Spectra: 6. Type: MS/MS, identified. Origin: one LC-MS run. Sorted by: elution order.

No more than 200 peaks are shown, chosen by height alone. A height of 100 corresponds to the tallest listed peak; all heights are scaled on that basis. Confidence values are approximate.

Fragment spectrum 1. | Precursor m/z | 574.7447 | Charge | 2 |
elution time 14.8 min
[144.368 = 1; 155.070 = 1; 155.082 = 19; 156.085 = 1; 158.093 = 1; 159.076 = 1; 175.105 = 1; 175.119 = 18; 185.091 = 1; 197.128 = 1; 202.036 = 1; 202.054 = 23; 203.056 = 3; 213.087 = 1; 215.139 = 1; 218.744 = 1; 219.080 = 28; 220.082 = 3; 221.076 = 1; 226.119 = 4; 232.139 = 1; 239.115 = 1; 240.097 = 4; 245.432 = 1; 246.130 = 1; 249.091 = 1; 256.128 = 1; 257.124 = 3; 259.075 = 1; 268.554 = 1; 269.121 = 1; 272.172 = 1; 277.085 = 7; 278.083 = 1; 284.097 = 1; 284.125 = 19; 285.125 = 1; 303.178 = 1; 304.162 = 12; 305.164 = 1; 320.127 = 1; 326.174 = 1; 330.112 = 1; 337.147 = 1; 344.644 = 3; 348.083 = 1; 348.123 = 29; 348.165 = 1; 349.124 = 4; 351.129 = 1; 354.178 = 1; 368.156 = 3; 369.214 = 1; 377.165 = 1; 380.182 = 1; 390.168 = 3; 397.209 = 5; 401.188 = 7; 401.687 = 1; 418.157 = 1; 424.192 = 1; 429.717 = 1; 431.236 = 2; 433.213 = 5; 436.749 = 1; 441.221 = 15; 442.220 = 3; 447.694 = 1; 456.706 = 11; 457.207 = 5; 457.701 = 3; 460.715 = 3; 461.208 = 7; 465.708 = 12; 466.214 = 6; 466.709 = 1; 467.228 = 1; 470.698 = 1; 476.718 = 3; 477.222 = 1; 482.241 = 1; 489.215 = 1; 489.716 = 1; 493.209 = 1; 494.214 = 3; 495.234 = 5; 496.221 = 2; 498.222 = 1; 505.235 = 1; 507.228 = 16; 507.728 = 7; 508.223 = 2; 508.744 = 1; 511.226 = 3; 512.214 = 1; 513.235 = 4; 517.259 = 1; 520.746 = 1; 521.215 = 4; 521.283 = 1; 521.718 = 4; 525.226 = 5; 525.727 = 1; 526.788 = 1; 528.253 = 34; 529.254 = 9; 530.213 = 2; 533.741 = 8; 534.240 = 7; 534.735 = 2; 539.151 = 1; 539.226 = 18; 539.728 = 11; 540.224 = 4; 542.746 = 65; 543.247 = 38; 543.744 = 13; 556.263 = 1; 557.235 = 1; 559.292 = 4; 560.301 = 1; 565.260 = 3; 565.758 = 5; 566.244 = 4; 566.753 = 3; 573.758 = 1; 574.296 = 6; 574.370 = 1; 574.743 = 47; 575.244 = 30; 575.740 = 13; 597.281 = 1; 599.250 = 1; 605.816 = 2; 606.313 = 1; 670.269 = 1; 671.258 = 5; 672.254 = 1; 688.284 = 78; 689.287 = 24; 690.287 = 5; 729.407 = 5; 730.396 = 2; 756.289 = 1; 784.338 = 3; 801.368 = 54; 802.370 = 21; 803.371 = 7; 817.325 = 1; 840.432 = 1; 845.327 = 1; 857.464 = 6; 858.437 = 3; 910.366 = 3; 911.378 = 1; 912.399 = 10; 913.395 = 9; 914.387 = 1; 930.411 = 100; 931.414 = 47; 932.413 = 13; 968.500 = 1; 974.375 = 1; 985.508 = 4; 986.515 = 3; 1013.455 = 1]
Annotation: 175.119 y1, 304.162 y2, 441.221 y3, 528.253 y4, 688.284 y5, 344.644 y5(2+), 801.368 y6, 401.188 y6(2+), 930.411 y7, 465.708 y7(2+), 539.226 y8(2+), 219.080 b2, 348.123 b3, 461.208 b4, 845.327 b7, 974.375 b8, 158.093 y1-17, 424.192 y3-17, 511.226 y4-17, 670.269 y5-18, 671.258 y5-17, 784.338 y6-17, 912.399 y7-18, 456.706 y7-18(2+), 1013.455 y8-64, 507.228 y8-64(2+), 155.082 b2-64, 284.125 b3-64, 330.112 b3-18, 397.209 b4-64, 557.235 b5-64, 320.127 a3, 433.213 a4, 542.746 precursor-64(2+), 574.743 precursor(2+), 249.091 M(ox)E-28 internal, 259.075 M(ox)E-18 internal, 277.085 M(ox)E internal, 390.168 M(ox)EL internal, 156.085 b2-64 M+1, 220.082 b2 M+1, 285.125 b3-64 M+1, 305.164 y2 M+1, 349.124 b3 M+1, 401.687 y6(2+) M+1, 442.220 y3 M+1, 457.207 y7-18(2+) M+1, 466.214 y7(2+) M+1, 507.728 y8-64(2+) M+1, 529.254 y4 M+1, 539.728 y8(2+) M+1, 543.247 precursor-64(2+) M+1, 543.744 precursor-64(2+) M+2, 575.244 precursor(2+) M+1, 575.740 precursor(2+) M+2, 689.287 y5 M+1, 690.287 y5 M+2, 802.370 y6 M+1, 803.371 y6 M+2, 913.395 y7-18 M+1, 931.414 y7 M+1, 932.413 y7 M+2
Likeliest peptide: AM(ox)ELC(cam)SHER (99%)
Measured neutral mass: 1147.475 Da

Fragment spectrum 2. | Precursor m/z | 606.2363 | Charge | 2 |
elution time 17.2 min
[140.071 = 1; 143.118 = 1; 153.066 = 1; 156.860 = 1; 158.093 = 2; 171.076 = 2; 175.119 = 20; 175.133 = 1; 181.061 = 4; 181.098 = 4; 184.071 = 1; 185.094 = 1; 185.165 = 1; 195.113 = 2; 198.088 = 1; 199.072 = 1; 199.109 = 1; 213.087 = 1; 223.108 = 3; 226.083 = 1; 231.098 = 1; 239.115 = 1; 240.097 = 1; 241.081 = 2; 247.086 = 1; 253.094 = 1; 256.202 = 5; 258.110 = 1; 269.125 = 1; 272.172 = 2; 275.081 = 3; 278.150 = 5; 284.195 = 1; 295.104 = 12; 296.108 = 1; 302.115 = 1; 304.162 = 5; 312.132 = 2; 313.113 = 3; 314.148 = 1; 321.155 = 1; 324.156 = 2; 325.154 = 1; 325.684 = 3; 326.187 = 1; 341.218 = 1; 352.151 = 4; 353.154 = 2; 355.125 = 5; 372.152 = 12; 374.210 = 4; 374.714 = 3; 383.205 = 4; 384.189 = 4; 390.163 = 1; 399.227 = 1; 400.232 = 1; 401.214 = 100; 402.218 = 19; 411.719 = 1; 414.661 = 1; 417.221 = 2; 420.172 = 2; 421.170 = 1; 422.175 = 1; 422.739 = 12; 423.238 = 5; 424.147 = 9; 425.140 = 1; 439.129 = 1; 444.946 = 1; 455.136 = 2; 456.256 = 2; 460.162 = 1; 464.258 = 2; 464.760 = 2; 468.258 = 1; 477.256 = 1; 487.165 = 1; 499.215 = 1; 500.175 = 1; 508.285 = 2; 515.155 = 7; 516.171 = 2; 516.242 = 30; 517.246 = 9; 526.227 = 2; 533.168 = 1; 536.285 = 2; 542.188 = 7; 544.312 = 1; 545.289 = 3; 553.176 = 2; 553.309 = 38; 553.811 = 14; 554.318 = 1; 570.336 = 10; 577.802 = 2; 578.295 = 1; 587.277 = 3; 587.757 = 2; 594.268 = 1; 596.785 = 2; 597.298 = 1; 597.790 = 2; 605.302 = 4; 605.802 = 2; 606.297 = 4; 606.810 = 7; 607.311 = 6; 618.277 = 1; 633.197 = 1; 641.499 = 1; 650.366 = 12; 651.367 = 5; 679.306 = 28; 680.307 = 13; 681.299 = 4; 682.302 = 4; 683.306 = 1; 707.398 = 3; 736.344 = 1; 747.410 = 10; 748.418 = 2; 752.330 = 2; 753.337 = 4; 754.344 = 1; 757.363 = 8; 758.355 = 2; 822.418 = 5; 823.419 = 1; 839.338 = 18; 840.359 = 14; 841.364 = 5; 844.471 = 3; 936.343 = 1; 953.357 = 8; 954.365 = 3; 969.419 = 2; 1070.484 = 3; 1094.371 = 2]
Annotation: 175.119 y1, 304.162 y2, 401.214 y3, 516.242 y4, 679.306 y5, 839.338 y6, 420.172 y6(2+), 533.168 b4, 158.093 y1-17, 383.205 y3-18, 384.189 y3-17, 499.215 y4-17, 241.081 b2-18, 355.125 b3-18, 515.155 b4-18, 231.098 a2, 185.094 DP-28 internal, 213.087 DP internal, 247.086 NC(cam)-28 internal, 275.081 NC(cam) internal, 439.129 C(cam)YD internal, 402.218 y3 M+1, 517.246 y4 M+1, 680.307 y5 M+1
Likeliest peptide: (ac)-ESNC(cam)YDPER (99%)
Measured neutral mass: 1210.458 Da

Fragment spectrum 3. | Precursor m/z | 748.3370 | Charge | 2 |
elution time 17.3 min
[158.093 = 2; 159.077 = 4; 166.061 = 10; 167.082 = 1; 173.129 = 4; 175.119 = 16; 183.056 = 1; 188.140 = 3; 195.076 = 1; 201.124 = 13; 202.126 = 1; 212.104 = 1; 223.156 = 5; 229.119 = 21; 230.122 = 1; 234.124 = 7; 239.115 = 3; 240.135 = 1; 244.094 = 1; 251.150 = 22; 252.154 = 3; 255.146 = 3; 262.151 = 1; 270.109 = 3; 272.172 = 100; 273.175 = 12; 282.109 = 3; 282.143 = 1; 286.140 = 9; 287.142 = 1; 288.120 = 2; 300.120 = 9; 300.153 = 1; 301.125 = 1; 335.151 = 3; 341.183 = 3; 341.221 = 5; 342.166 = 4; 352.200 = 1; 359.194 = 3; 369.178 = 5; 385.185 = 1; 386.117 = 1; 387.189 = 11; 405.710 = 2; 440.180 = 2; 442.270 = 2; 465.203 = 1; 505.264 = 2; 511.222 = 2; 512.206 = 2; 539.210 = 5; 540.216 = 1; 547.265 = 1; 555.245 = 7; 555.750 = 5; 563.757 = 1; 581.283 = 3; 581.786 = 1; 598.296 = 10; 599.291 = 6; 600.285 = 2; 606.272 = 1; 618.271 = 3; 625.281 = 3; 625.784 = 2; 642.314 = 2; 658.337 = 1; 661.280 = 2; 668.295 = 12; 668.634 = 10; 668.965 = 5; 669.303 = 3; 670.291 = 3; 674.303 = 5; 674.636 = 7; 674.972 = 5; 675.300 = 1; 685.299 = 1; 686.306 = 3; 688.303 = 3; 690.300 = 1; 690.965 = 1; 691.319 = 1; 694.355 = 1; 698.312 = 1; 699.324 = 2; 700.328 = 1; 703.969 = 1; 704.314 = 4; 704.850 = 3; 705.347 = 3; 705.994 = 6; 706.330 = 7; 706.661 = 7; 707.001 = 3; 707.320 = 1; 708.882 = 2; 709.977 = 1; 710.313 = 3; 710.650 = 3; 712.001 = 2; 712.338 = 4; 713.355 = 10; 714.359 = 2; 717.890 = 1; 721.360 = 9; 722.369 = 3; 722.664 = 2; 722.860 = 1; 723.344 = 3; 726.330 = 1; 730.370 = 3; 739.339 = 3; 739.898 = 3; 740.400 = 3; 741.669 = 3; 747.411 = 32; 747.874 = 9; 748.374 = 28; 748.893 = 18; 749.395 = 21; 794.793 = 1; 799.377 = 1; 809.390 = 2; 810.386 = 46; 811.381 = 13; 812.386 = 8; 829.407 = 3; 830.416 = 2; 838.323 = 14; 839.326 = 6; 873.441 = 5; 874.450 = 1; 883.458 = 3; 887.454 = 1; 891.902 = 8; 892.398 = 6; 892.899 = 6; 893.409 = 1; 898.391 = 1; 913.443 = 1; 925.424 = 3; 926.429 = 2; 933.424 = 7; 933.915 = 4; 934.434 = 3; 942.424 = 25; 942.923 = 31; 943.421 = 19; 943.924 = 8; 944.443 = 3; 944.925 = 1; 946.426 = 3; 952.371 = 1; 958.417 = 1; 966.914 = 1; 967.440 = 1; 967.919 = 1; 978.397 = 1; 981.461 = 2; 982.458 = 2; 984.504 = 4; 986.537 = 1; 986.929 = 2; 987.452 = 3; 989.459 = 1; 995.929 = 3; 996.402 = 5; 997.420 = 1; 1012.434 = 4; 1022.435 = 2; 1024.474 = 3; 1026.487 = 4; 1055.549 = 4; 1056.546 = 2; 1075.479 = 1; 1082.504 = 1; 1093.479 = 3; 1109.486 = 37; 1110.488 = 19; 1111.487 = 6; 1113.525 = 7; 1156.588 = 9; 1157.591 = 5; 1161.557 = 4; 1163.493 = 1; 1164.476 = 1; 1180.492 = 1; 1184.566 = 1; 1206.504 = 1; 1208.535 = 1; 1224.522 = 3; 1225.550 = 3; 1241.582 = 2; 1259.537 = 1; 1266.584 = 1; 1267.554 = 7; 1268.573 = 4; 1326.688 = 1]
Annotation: 175.119 y1, 272.172 y2, 598.296 y5, 810.386 y7, 1012.434 y9, 555.245 y10(2+), 1267.554 y12, 229.119 b2, 286.140 b3, 387.189 b4, 686.306 b7, 898.391 b9, 1109.486 b11, 1224.522 b12, 158.093 y1-17, 255.146 y2-17, 625.281 y12-18(2+), 690.300 y13-17(2+), 369.178 b4-18, 668.295 b7-18, 978.397 b10-17, 1206.504 b12-18, 201.124 a2, 359.194 a4, 739.339 precursor-18(2+), 159.077 GT internal, 212.104 PN internal, 270.109 EGT-18 internal, 282.109 PSD-18 internal, 288.120 EGT internal, 300.120 PSD internal, 539.210 PN(deam)PND internal, 202.126 a2 M+1, 230.122 b2 M+1, 273.175 y2 M+1, 287.142 b3 M+1, 301.125 PSD internal M+1, 540.216 PN(deam)PND internal M+1, 555.750 y10(2+) M+1, 625.784 y12-18(2+) M+1, 669.303 b7-18 M+1, 1110.488 b11 M+1, 1111.487 b11 M+2
Likeliest peptide: VEGTPSDPN(deam)PNDPR (95%)
Measured neutral mass: 1494.659 Da

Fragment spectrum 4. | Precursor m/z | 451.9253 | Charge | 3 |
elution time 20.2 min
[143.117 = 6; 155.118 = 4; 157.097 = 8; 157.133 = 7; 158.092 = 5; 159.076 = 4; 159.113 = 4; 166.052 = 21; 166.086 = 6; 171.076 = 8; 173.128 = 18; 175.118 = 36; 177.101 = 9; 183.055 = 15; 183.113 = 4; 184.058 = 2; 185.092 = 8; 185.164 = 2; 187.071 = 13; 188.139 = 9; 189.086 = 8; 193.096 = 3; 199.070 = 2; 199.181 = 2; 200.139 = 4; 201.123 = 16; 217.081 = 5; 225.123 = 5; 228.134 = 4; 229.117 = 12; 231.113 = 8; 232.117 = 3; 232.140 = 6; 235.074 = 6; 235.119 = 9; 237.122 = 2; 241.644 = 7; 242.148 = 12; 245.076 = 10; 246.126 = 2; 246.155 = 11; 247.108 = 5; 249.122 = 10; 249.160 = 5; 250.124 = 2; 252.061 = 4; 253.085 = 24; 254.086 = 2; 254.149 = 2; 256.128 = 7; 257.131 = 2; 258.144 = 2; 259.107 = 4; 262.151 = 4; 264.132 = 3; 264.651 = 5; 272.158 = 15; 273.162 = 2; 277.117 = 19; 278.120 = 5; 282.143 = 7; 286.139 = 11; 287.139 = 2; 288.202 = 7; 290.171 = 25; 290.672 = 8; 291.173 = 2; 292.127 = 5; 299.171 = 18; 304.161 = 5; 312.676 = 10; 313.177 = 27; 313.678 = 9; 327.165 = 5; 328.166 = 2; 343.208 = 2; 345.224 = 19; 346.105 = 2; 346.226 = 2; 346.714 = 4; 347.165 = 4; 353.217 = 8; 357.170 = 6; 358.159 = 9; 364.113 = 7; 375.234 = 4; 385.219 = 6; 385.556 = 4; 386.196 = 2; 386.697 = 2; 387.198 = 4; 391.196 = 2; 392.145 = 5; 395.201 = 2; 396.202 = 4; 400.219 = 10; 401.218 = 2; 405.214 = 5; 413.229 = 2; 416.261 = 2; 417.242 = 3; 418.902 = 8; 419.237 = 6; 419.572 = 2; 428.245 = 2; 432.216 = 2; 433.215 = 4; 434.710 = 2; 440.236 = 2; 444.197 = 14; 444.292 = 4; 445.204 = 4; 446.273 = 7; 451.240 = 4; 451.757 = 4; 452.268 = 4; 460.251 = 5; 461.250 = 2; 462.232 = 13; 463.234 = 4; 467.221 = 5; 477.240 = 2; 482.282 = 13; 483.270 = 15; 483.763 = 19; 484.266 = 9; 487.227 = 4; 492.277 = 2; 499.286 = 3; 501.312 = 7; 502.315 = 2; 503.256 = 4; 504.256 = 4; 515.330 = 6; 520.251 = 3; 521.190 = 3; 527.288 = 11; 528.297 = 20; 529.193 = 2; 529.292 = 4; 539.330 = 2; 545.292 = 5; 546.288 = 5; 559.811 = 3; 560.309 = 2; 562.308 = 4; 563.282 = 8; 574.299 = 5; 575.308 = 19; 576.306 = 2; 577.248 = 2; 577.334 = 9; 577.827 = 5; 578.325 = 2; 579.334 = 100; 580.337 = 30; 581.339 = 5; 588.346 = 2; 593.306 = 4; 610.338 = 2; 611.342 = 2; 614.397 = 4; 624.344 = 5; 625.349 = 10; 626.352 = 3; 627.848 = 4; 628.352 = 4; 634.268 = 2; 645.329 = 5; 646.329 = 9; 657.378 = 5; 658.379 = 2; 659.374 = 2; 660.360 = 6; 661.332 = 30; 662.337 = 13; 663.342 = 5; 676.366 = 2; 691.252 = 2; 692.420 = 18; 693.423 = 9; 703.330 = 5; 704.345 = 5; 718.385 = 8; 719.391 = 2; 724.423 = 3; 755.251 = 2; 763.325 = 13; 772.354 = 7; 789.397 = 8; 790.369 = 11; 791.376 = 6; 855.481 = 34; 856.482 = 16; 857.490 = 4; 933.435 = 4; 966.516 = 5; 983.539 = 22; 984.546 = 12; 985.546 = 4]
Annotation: 175.118 y1, 246.155 y2, 345.224 y3, 482.282 y4, 241.644 y4(2+), 579.334 y5, 290.171 y5(2+), 692.420 y6, 346.714 y6(2+), 855.481 y7, 428.245 y7(2+), 983.539 y8, 492.277 y8(2+), 499.286 b4, 158.092 y1-17, 562.308 y5-17, 966.516 y8-17, 483.763 y8-17(2+), 225.123 b2-18, 353.217 b3-18, 645.329 b5-17, 405.214 QYL internal, 290.672 y5(2+) M+1, 291.173 y5(2+) M+2, 346.226 y3 M+1, 484.266 y8-17(2+) M+1, 580.337 y5 M+1, 581.339 y5 M+2, 693.423 y6 M+1, 856.482 y7 M+1, 857.490 y7 M+2, 984.546 y8 M+1, 985.546 y8 M+2
Likeliest peptide: (ac)-VTKQYLPHVAR (99%)
Measured neutral mass: 1352.754 Da

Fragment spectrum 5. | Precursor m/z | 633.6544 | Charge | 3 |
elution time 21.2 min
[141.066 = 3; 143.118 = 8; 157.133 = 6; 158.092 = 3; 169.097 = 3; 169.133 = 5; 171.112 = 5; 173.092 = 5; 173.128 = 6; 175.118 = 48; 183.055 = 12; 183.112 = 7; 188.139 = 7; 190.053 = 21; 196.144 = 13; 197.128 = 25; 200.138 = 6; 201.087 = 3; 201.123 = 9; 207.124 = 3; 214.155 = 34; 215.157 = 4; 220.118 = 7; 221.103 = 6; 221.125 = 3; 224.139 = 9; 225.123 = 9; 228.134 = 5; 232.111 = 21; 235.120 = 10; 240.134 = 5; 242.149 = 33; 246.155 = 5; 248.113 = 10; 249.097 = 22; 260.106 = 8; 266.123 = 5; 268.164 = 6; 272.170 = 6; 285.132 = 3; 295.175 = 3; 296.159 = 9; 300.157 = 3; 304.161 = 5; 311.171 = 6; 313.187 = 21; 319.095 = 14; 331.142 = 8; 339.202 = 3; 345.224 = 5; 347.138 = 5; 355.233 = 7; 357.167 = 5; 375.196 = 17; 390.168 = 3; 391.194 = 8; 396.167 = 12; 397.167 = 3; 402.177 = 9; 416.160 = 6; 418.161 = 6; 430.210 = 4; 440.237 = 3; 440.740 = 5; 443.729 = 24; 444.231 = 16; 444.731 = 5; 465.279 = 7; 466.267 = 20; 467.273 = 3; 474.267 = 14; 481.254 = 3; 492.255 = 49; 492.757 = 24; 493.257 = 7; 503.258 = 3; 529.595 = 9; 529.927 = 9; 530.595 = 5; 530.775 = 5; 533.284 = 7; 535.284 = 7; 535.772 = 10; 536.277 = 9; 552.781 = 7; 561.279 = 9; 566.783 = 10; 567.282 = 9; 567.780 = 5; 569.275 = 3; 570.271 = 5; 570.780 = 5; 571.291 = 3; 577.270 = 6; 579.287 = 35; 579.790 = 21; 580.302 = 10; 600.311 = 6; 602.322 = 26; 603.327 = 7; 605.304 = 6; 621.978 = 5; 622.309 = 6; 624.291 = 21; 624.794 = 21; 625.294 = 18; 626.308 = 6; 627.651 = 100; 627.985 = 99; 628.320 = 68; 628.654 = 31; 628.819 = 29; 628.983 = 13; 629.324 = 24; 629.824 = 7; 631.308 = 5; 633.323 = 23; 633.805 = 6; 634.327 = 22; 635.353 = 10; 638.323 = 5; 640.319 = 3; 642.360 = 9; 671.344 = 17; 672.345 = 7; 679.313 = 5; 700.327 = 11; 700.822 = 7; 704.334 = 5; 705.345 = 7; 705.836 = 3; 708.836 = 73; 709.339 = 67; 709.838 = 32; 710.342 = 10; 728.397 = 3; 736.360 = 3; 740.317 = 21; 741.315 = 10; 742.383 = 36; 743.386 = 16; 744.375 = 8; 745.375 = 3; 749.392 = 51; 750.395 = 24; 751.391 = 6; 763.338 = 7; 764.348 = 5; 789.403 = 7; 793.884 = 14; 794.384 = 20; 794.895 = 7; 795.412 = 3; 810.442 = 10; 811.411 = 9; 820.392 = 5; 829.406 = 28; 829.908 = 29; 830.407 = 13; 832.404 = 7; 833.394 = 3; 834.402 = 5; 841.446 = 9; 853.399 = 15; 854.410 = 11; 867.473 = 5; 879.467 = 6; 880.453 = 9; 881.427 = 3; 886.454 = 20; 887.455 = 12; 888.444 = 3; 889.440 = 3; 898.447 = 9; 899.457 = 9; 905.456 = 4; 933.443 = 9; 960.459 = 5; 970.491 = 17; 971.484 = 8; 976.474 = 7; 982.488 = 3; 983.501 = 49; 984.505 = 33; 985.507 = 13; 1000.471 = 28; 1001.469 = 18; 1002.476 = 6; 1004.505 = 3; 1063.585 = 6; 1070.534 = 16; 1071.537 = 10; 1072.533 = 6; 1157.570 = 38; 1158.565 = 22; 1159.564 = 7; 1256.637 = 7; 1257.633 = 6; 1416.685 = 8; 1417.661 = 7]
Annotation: 175.118 y1, 304.161 y2, 375.196 y3, 474.267 y4, 602.322 y5, 749.392 y6, 886.454 y7, 443.729 y7(2+), 983.501 y8, 492.255 y8(2+), 1070.534 y9, 535.772 y9(2+), 1157.570 y10, 579.287 y10(2+), 1256.637 y11, 708.836 y12(2+), 793.884 y13(2+), 529.595 y13(3+), 829.406 y14(2+), 242.149 b2, 313.187 b3, 742.383 b6, 158.092 y1-17, 570.780 y10-17(2+), 700.327 y12-17(2+), 820.392 y14-18(2+), 224.139 b2-18, 225.123 b2-17, 295.175 b3-18, 296.159 b3-17, 465.279 b4-18, 466.267 b4-17, 811.411 b7-18, 898.447 b8-18, 566.783 b10-18(2+), 640.319 b11-18(2+), 704.334 b12-18(2+), 789.403 b14-18(2+), 214.155 a2, 627.651 precursor-18(3+), 171.112 VA internal, 173.092 AE-28 internal, 200.138 QV-28 internal, 201.087 AE internal, 207.124 PH-28 internal, 228.134 QV internal, 232.111 C(cam)V-28 internal, 235.120 PH internal, 260.106 C(cam)V internal, 285.132 HF internal, 300.157 VAE internal, 331.142 K(ac)C(cam) internal, 347.138 C(cam)VS internal, 355.233 IAK(ac) internal, 402.177 AK(ac)C(cam) internal, 430.210 K(ac)C(cam)V internal, 143.118 imm K(ac), 215.157 a2 M+1, 444.231 y7(2+) M+1, 444.731 y7(2+) M+2, 467.273 b4-17 M+1, 492.757 y8(2+) M+1, 493.257 y8(2+) M+2, 529.927 y13(3+) M+1, 536.277 y9(2+) M+1, 567.282 b10-18(2+) M+1, 567.780 b10-18(2+) M+2, 579.790 y10(2+) M+1, 603.327 y5 M+1, 627.985 precursor-18(3+) M+1, 628.320 precursor-18(3+) M+2, 628.654 precursor-18(3+) M+3, 700.822 y12-17(2+) M+1, 709.339 y12(2+) M+1, 709.838 y12(2+) M+2, 710.342 y12(2+) M+3, 743.386 b6 M+1, 750.395 y6 M+1, 794.384 y13(2+) M+1, 829.908 y14(2+) M+1, 830.407 y14(2+) M+2, 887.455 y7 M+1, 899.457 b8-18 M+1, 984.505 y8 M+1, 985.507 y8 M+2, 1071.537 y9 M+1, 1072.533 y9 M+2, 1158.565 y10 M+1, 1159.564 y10 M+2, 1257.633 y11 M+1
Likeliest peptide: QIAK(ac)C(cam)VSSPHFQVAER (99%)
Measured neutral mass: 1897.941 Da

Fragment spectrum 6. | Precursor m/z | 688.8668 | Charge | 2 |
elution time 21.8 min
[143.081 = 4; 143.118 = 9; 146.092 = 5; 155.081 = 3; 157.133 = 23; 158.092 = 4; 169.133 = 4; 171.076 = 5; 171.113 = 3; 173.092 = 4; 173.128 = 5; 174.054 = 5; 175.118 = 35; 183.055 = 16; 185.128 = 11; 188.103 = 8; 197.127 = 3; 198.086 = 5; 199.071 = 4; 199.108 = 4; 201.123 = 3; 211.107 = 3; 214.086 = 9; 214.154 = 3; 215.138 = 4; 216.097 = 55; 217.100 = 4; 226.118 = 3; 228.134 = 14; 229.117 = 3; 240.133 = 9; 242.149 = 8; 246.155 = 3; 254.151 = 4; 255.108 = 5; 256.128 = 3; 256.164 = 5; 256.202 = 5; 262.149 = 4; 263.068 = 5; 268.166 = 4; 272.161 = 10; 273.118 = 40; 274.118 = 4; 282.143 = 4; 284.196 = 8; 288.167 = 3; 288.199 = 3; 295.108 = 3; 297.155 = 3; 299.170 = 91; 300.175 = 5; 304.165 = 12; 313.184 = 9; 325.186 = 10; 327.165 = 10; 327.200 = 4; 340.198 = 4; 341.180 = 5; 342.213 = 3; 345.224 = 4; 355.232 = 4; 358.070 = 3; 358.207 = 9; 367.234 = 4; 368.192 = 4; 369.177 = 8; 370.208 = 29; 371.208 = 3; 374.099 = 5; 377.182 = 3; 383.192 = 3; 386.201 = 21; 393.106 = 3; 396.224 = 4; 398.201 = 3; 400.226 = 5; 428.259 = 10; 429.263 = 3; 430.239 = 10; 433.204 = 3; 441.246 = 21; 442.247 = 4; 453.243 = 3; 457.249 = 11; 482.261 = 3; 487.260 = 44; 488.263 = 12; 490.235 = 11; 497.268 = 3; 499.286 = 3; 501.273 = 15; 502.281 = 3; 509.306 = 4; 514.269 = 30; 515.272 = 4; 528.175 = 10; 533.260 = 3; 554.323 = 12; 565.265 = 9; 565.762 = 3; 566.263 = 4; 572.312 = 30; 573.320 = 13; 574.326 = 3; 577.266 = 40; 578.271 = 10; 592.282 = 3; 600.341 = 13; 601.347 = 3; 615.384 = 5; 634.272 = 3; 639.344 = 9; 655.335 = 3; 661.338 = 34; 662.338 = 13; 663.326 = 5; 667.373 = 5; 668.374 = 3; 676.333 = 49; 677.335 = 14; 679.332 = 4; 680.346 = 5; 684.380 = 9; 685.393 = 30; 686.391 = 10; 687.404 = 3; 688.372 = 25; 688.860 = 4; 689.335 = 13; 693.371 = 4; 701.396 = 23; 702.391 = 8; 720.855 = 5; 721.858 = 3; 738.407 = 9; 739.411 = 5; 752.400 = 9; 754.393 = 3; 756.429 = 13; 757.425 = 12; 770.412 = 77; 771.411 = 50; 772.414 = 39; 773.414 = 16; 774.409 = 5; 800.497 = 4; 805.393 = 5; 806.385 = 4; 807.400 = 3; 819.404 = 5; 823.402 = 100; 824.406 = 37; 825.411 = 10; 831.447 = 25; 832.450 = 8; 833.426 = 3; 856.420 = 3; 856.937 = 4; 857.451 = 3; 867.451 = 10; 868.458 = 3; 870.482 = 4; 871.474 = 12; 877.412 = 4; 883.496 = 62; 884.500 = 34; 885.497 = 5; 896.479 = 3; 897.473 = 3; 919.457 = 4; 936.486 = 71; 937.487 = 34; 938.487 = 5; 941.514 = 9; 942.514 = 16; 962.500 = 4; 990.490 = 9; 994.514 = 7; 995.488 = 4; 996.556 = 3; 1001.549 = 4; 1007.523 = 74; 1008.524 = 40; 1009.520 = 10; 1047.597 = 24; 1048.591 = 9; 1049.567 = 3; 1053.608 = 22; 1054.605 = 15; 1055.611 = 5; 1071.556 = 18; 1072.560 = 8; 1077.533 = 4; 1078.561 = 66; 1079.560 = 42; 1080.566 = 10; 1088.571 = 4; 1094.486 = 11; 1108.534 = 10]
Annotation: 175.118 y1, 262.149 y2, 490.235 y4, 577.266 y5, 676.333 y6, 823.402 y7, 936.486 y8, 1007.523 y9, 1078.561 y10, 171.076 b2, 299.170 b3, 370.208 b4, 441.246 b5, 554.323 b6, 701.396 b7, 501.273 b10(2+), 158.092 y1-17, 805.393 y7-18, 919.457 y8-17, 990.490 y9-17, 282.143 b3-17, 143.081 a2, 342.213 a4, 680.346 precursor-17(2+), 688.860 precursor(2+), 157.133 AL-28 internal, 185.128 AL internal, 256.164 AAL internal, 300.175 b3 M+1, 371.208 b4 M+1, 442.247 b5 M+1, 578.271 y5 M+1, 677.335 y6 M+1, 824.406 y7 M+1, 825.411 y7 M+2, 937.487 y8 M+1, 938.487 y8 M+2, 1008.524 y9 M+1, 1009.520 y9 M+2, 1079.560 y10 M+1, 1080.566 y10 M+2
Likeliest peptide: (ac)-AGKAALFVSNNSR (99%)
Measured neutral mass: 1375.719 Da

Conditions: Species of origin: Homo sapiens. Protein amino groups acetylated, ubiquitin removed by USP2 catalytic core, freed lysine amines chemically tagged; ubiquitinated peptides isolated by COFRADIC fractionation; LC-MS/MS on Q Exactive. Conditions of this sample: run type: fraction series; strain: Jurkat; material: cell lysate; extract: ubiquitinated peptides (COFRADIC enrichment); method: Q Exactive. The digesting enzyme was trypsin. Tandem mass spectra were obtained by HCD.